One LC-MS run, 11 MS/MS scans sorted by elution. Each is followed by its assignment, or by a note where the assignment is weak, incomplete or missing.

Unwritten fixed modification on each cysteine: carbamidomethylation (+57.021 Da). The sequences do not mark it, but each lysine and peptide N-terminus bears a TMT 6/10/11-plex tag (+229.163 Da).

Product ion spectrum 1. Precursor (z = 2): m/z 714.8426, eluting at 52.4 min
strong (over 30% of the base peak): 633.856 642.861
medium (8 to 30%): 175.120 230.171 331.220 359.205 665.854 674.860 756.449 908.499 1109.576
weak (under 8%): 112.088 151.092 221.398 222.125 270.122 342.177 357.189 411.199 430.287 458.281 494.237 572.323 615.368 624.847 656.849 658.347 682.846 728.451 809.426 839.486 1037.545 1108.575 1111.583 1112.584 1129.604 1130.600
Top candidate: EVGGALM[Oxidation]S[Phospho]PSR (prob. 0.99)
PTMs: oxidation on M7 and phosphorylation on S8
Elemental formula: C53[13C]4H99N15[15N]O22PS
Precursor mass error: +1.7 ppm
Ion assignments:
359.205 → y3
665.854 → parent-H3PO4²⁺
230.171 → intact tag
756.449 → b6
175.120 → y1
331.220 → a1
430.287 → a2
458.281 → b2
728.451 → a6
572.323 → b4
682.846 → parent-CH4SO²⁺
342.177 → y3-NH3
112.088 → immonium R-NH3
839.486 → b7-CH4SO

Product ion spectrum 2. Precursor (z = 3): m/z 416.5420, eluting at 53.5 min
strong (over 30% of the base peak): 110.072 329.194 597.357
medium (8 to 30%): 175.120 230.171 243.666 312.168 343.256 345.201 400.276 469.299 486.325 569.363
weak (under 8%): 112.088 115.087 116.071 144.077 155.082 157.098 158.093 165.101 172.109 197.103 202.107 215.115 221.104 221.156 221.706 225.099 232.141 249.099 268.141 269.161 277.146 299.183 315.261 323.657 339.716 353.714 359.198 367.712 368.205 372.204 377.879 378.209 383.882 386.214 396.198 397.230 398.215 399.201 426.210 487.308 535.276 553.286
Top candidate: LGS[Phospho]QHSPGR (prob. 0.98)
PTMs: phosphorylation on S3
Elemental formula: C46[13C]4H84N16[15N]O18P
Precursor mass error: +1.5 ppm
Ion assignments:
110.072 → immonium H
329.194 → y3
597.357 → b4-H3PO4
175.120 → y1
312.168 → y3-NH3
230.171 → intact tag
469.299 → b3-H3PO4
343.256 → b1
400.276 → b2
553.286 → y5
367.712 → b5-H3PO4²⁺
268.141 → y5-H2O²⁺
315.261 → a1
158.093 → y1-NH3
112.088 → immonium R-NH3
232.141 → y2
277.146 → y5²⁺
398.215 → y4-H2O
383.882 → parent-H3PO4³⁺
225.099 → int(HS)
399.201 → y4-NH3
215.115 → y2-NH3
165.101 → y3²⁺
535.276 → y5-H2O
155.082 → int(PG)
197.103 → int(HS-CO)

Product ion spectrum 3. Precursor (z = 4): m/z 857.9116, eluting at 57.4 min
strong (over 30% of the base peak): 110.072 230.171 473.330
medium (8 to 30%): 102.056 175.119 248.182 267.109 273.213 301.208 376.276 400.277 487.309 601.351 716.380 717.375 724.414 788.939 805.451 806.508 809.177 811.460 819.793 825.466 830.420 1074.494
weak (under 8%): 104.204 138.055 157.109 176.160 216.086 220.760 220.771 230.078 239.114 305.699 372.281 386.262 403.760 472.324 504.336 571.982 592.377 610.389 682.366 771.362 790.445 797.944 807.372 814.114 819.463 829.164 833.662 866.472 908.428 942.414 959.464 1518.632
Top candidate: AVSNDNEDTNGDGVHEITSRDS[Phospho]PVHPK (prob. 0.75); AVSNDNEDTNGDGVHEITS[Phospho]RDSPVHPK (prob. 0.10); AVSNDNEDTNGDGVHEIT[Phospho]SRDSPVHPK (prob. 0.10)
Ion assignments (best match):
473.330 → y2
110.072 → immonium H
230.171 → intact tag
716.380 → b5
400.277 → b2
301.208 → b1
376.276 → y1
1074.494 → b8
487.309 → b3
830.420 → b6
806.508 → y5
788.939 → y12-H3PO4²⁺
267.109 → int(HE)
102.056 → immonium E
273.213 → a1
724.414 → y11-H3PO4²⁺
601.351 → b4
372.281 → a2
959.464 → b7
305.699 → y3²⁺
610.389 → y3
592.377 → y3-H2O
942.414 → b16²⁺
403.760 → y5²⁺
230.078 → int(ND)
239.114 → int(HE-CO)

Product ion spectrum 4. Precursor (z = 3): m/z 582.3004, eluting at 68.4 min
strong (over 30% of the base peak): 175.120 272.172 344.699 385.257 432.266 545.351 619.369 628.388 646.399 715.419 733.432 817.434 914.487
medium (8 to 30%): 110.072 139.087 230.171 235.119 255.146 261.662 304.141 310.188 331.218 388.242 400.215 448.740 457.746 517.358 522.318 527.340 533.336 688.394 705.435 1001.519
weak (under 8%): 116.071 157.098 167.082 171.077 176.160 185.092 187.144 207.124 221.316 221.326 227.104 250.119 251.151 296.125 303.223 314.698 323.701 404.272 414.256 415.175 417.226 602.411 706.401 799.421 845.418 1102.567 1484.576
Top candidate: TTITSPES[Phospho]PHLPR (prob. 0.99)
PTMs: phosphorylation on S8
Elemental formula: C70[13C]4H123N19[15N]O26P
Precursor mass error: +2.0 ppm
Ion assignments:
432.266 → b2
272.172 → y2
545.351 → b3
646.399 → b4
344.699 → y6-H3PO4²⁺
817.434 → y7-H3PO4
385.257 → y3
733.432 → b5
628.388 → b4-H2O
914.487 → y8-H3PO4
619.369 → y5
175.120 → y1
715.419 → b5-H2O
261.662 → y4²⁺
517.358 → a3
522.318 → y4
688.394 → y6-H3PO4
230.171 → intact tag
235.119 → int(PH)
705.435 → a5
331.218 → b1
310.188 → y5²⁺
1001.519 → y9-H3PO4
255.146 → y2-NH3
527.340 → b3-H2O
457.746 → y8-H3PO4²⁺
110.072 → immonium H
227.104 → int(PE)
414.256 → b2-H2O
404.272 → a2
185.092 → int(SP)
303.223 → a1
1102.567 → y10-H3PO4
167.082 → int(SP-H2O)
251.151 → int(HL)
207.124 → int(PH-CO)
157.098 → int(SP-CO)

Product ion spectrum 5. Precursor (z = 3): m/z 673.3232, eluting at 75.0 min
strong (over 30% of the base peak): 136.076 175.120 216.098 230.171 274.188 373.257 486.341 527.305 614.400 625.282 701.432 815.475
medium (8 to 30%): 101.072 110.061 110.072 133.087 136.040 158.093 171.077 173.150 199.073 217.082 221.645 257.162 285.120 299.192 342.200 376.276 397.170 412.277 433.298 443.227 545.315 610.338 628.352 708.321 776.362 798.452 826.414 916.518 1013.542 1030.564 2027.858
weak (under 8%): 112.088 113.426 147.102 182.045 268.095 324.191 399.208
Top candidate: S[Phospho]LDM[Oxidation]TDNTNSQLVVR (prob. 0.95)
PTMs: phosphorylation on S1 and oxidation on M4
Elemental formula: C76[13C]4H138N22[15N]O33PS
Precursor mass error: +4.3 ppm
Ion assignments:
175.120 → y1
230.171 → intact tag
625.282 → b3
527.305 → b3-H3PO4
815.475 → y7
274.188 → y2
373.257 → y3
701.432 → y6
614.400 → y5
216.098 → int(NT)
486.341 → y4
412.277 → b2-H3PO4
257.162 → y2-NH3
1030.564 → y9
101.072 → immonium Q
397.170 → b1
299.192 → y5-NH3²⁺
916.518 → y8
798.452 → y7-NH3
199.073 → int(TD-H2O)
1013.542 → y9-NH3
158.093 → y1-NH3
708.321 → b4-CH4SO
217.082 → int(TD)
443.227 → int(NSQL)
112.088 → immonium R-NH3

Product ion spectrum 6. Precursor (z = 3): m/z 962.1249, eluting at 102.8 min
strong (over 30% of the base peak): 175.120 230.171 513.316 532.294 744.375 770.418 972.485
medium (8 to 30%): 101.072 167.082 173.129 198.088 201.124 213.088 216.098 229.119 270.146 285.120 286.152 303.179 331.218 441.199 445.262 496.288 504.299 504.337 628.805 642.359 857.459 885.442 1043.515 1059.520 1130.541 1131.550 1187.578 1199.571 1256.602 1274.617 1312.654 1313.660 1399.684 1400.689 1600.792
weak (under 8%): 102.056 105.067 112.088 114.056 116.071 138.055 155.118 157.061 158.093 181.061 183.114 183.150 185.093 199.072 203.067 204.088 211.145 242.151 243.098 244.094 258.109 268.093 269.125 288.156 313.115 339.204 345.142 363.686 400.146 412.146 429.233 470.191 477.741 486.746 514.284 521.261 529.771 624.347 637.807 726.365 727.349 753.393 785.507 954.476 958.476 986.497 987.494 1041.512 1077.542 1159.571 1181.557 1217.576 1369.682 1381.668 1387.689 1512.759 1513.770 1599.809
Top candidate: TNSPDLDSQSLSLS[Phospho]SGTDQEPLQR (prob. 0.75); TNSPDLDSQSLS[Phospho]LSSGTDQEPLQR (prob. 0.15); TNSPDLDSQSLSLSS[Phospho]GTDQEPLQR (prob. 0.05)
Ion assignments (best match):
513.316 → y4
744.375 → b5
972.485 → b7
532.294 → b3
175.120 → y1
230.171 → intact tag
770.418 → y6
857.459 → b6
1400.689 → y13-H3PO4+i
101.072 → immonium Q
1199.571 → y11-H3PO4
1399.684 → y13-H3PO4
445.262 → b2
1059.520 → b8
1043.515 → y9
496.288 → y4-NH3
1313.660 → y12-H3PO4+i
216.098 → int(SQ)
441.199 → int(PDLD)
303.179 → y2
173.129 → int(SL-CO)
198.088 → int(SQ-H2O)
885.442 → y7
1274.617 → b10
1256.602 → b10-H2O
642.359 → y5
331.218 → b1
201.124 → int(SL)
213.088 → int(PD)
1312.654 → y12-H3PO4
1131.550 → y10+i
1130.541 → y10
1187.578 → b9
504.299 → a3
286.152 → y2-NH3
270.146 → int(SLS-H2O)
167.082 → int(SP-H2O)
229.119 → int(DL)
102.056 → immonium E
339.204 → int(PLQ)
203.067 → int(DS)
514.284 → b3-H2O
185.093 → int(SP)
753.393 → y6-NH3
183.150 → int(PL-CO)
258.109 → int(QE)
1387.689 → b11
1041.512 → b8-H2O
158.093 → y1-NH3
987.494 → y8+i
244.094 → int(DQ)
624.347 → y5-H2O
1369.682 → b11-H2O
986.497 → y8
954.476 → b7-H2O
726.365 → b5-H2O
288.156 → int(SLS)
727.349 → b5-NH3
470.191 → int(DQEP)
183.114 → int(SL-H2O)
345.142 → int(TDQ)
1512.759 → y14-H3PO4
242.151 → int(LQ)
112.088 → immonium R-NH3
211.145 → int(PL)
1599.809 → y15-H3PO4

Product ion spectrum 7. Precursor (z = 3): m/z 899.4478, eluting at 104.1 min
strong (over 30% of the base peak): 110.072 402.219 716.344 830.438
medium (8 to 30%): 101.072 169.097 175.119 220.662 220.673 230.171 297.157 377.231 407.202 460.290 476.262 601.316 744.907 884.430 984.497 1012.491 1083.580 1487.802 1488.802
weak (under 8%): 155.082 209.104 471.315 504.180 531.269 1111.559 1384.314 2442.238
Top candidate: GDAQDPAQVPGLHALS[Phospho]PASDATLR (prob. 0.90)
PTMs: phosphorylation on S16
Elemental formula: C109[13C]4H184N32[15N]O41P
Precursor mass error: +1.7 ppm
Ion assignments:
716.344 → b5
110.072 → immonium H
830.438 → y8
402.219 → b2
460.290 → y4
1012.491 → b8
297.157 → int(PAQ)
884.430 → b7
601.316 → b4
230.171 → intact tag
101.072 → immonium Q
169.097 → int(PA)
1083.580 → y11-H3PO4
1487.802 → y15-H3PO4
175.119 → y1
476.262 → int(PGLHA)
984.497 → a8
155.082 → int(PG)
1111.559 → b9
209.104 → int(HA)

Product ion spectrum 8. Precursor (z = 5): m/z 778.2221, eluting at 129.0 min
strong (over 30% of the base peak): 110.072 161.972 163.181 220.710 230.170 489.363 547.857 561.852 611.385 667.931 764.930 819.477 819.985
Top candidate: RRPTPATLVLTSDQSS[Phospho]PEIDEDRIPNSLLK (prob. 0.40); RRPTPATLVLTSDQS[Phospho]SPEIDEDRIPNSLLK (prob. 0.10); RRPTPATLVLTSDQSSPEIDEDRIPNS[Phospho]LLK (prob. 0.10)
Ion assignments (best match):
819.985 → b13²⁺+i
667.931 → b10²⁺
489.363 → y2
819.477 → b13²⁺
764.930 → y11²⁺
611.385 → b9²⁺
561.852 → b8²⁺
230.170 → intact tag

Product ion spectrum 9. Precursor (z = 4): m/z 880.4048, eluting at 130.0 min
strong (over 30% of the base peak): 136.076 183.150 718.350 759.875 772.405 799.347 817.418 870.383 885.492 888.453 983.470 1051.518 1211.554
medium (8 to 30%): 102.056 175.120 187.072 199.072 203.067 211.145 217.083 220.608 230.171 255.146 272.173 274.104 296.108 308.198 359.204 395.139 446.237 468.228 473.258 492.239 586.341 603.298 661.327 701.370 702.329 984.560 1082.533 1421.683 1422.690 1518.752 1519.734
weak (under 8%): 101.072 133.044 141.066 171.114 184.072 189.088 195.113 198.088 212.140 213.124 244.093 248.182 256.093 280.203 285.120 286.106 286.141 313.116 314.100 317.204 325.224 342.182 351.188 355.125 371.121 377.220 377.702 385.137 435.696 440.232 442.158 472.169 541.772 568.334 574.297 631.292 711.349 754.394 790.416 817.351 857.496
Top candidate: SS[Phospho]SLDALVADSEGEGGSEPPICYAVGSQSSPR (prob. 0.55); SSS[Phospho]LDALVADSEGEGGSEPPICYAVGSQSSPR (prob. 0.40)
Ion assignments (best match):
718.350 → y7
870.383 → b6
759.875 → y14²⁺
983.470 → b7
817.418 → y8
885.492 → b7-H3PO4
1051.518 → y10
799.347 → b5
888.453 → y9
1211.554 → y11
772.405 → b6-H3PO4
183.150 → int(PI-CO)
136.076 → immonium Y
701.370 → b5-H3PO4
1518.752 → y14
468.228 → int(PPIC)
274.104 → int(ADS)
255.146 → y2-NH3
187.072 → int(DA)
272.173 → y2
661.327 → y6
230.171 → intact tag
473.258 → b3-H3PO4
1082.533 → b8
175.120 → y1
984.560 → b8-H3PO4
1422.690 → y13+i
308.198 → int(PPI)
217.083 → int(SE)
702.329 → int(PPICYA)
446.237 → y4
199.072 → int(SE-H2O)
395.139 → int(CYA)
1421.683 → y13
102.056 → immonium E
359.204 → y3
211.145 → int(PI)
203.067 → int(DS)
586.341 → b4-H3PO4
133.044 → immonium C(cam)
171.114 → int(VA)
342.182 → y3-NH3
195.113 → int(PP)
631.292 → int(PPICY)
317.204 → b1
286.141 → int(VAD)
256.093 → int(ADS-H2O)
244.093 → int(GEG)
711.349 → y13²⁺
189.088 → int(SE-CO)
574.297 → y5
101.072 → immonium Q

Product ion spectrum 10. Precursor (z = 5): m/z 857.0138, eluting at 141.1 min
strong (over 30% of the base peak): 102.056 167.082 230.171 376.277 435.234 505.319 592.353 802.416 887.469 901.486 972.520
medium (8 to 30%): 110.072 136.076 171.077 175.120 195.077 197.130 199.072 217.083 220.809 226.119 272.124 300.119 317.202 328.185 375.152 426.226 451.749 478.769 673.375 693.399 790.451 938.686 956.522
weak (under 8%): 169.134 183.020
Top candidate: ELNSEVASETESTVDSEFSRPQFEDLAPS[Phospho]PTSEK (prob. 0.90)
PTMs: phosphorylation on S29
Elemental formula: C174[13C]8H285N42[15N]2O72P
Precursor mass error: +9.0 ppm
Ion assignments:
802.416 → b5
230.171 → intact tag
102.056 → immonium E
376.277 → y1
592.353 → y3
972.520 → b7
505.319 → y2
901.486 → b6
693.399 → y4
478.769 → y7-H3PO4²⁺
673.375 → b4
217.083 → int(SE)
199.072 → int(SE-H2O)
790.451 → y5
956.522 → y7-H3PO4
226.119 → int(PQ)

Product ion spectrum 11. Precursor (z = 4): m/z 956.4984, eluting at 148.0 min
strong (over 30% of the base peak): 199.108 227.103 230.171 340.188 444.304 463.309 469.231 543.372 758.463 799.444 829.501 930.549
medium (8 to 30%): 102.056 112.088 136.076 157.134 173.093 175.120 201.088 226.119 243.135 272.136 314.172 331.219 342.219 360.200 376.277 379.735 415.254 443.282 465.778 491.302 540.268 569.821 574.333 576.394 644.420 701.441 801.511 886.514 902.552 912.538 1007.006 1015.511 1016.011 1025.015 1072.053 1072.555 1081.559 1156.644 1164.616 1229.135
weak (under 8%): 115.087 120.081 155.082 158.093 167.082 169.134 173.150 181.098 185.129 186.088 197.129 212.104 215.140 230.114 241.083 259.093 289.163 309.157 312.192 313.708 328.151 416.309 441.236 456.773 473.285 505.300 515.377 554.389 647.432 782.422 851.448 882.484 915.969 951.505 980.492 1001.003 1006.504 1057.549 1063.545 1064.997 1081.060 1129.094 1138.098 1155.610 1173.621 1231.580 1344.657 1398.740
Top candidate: TLVTGGATPELEALIAEENALRGGYST[Phospho]PQTLANR (prob. 0.90); TLVTGGATPELEALIAEENALRGGYS[Phospho]TPQTLANR (prob. 0.10)
PTMs: phosphorylation on T27
Elemental formula: C159[13C]4H270N44[15N]O58P
Precursor mass error: +6.3 ppm
Ion assignments (best match):
930.549 → b8
799.444 → y7
829.501 → b7
230.171 → intact tag
758.463 → b6
543.372 → b3
444.304 → b2
469.231 → int(PELE)
340.188 → int(PEL)
175.120 → y1
644.420 → b4
102.056 → immonium E
1016.011 → y19-H3PO4²⁺+i
331.219 → b1
1072.555 → y20-H3PO4²⁺+i
1156.644 → b10
314.172 → int(LEA)
701.441 → b5
912.538 → b8-H2O
540.268 → int(PELEA)
801.511 → a7
360.200 → y3
112.088 → immonium R-NH3
902.552 → a8
574.333 → y5
1015.511 → y19-H3PO4²⁺
272.136 → y2-NH3
1072.053 → y20-H3PO4²⁺
136.076 → immonium Y
473.285 → y4
441.236 → int(TPEL)
289.163 → y2
515.377 → a3
328.151 → int(TPE)
882.484 → y8-H3PO4
186.088 → int(GGA)
158.093 → y1-NH3
782.422 → y7-NH3
416.309 → a2
230.114 → int(GAT)
212.104 → int(GAT-H2O)

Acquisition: The sample derives from Mus musculus. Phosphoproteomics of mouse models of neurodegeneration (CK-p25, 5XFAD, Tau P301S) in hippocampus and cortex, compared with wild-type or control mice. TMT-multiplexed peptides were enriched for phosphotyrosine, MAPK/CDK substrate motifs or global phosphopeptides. Protein digestion was performed with trypsin. The technique used to fragment the peptides was HCD.